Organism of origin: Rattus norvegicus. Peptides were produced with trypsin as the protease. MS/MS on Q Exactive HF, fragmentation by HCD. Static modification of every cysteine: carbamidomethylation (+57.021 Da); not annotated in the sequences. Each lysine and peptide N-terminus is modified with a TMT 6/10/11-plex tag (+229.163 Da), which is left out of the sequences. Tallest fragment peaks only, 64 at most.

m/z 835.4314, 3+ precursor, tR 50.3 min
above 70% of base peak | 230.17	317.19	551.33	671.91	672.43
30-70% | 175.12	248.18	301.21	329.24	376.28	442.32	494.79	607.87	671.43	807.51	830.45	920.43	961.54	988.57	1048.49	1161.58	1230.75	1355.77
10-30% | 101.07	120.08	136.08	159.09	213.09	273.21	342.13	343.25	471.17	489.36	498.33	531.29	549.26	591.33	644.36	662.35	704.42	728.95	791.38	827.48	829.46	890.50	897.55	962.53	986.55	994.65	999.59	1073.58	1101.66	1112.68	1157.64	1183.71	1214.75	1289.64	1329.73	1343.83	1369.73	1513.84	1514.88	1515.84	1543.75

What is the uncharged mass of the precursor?
The m/z less the proton mass (1.00728), all multiplied by 3, is 2503.272 Da.

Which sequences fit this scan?
TM(ox)ILWAPDEESGVWLEQVR, firm

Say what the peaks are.
- whole tag, 230.17
- y6, 830.45
- b6, 961.54
- y1, 175.12
- b4, 704.42
- y5, 644.36
- Imm-W, 159.09
- b5, 890.50
- y8, 986.55
- y9, 1073.58
- y4, 531.29
- b3, 591.33
- Imm-Q, 101.07
- y13, 1543.75